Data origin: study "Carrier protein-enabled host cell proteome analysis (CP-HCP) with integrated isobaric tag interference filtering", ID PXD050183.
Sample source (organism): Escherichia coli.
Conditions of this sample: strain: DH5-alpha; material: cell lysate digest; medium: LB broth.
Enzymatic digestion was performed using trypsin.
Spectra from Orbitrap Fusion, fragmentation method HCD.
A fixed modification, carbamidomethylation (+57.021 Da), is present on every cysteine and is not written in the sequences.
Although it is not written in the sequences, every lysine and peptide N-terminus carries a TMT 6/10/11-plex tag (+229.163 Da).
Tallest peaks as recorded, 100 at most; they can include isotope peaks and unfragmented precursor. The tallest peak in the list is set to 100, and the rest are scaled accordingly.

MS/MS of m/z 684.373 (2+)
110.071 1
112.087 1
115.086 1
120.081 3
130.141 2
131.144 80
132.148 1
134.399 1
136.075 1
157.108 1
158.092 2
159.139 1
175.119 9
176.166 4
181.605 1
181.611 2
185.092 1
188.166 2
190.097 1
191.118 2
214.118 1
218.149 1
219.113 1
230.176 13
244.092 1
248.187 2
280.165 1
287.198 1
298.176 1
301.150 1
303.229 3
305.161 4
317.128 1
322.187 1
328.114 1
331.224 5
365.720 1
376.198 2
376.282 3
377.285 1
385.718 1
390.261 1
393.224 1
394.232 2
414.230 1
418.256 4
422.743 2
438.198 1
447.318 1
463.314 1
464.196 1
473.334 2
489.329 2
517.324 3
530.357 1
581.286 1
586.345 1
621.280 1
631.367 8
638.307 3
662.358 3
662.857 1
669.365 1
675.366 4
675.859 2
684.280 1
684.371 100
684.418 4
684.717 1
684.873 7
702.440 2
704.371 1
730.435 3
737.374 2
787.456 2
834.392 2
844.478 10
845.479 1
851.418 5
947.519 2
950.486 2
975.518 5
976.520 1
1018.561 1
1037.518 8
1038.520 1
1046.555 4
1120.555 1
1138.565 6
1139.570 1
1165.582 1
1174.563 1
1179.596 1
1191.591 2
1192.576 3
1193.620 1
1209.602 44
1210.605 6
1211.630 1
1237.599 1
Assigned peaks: 112.09 is immonium R-NH3, 120.08 is immonium F, 130.14 is tag reporter, 131.14 is tag reporter, 132.15 is tag reporter isotope, 157.11 is y1-H2O, 158.09 is y1-NH3, 175.12 is y1, 191.12 is int AF-CO, 214.12 is int VN, 219.11 is int AF, 301.15 is int SVN, 303.23 is a1, 305.16 is y2-NH3, 317.13 is int GGMA, 322.19 is y2, 331.22 is b1, 376.20 is y3-NH3, 390.26 is a2, 393.22 is y3, 418.26 is b2, 489.33 is a3, 517.32 is b3, 581.29 is y5, 621.28 is y6-NH3, 631.37 is b4, 638.31 is y6, 675.37 is p-H2O²⁺, 675.86 is p-NH3²⁺, 684.37 is p²⁺, 684.87 is p²⁺ isotope, 702.44 is a5, 730.44 is b5, 737.37 is y7, 787.46 is b6, 834.39 is y8-NH3, 844.48 is b7, 845.48 is b7 isotope, 851.42 is y8, 947.52 is a8, 950.49 is y9, 975.52 is b8, 976.52 is b8 isotope, 1018.56 is a9, 1037.52 is y10, 1038.52 is y10 isotope, 1046.56 is b9, 1193.62 is b10
Possible peptides:
1. TSVNVGGMAFR 0.99
Modified residues: only the fixed ones
Formula: C56[13C]4H99N16[15N]O17S
Calculated mass: 1366.7230 Da
Share of listed intensity explained: 70%
Bond coverage: 10 of 10
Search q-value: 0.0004
Cleavage: one end was not made by the enzyme
Order not shown by the fragments: none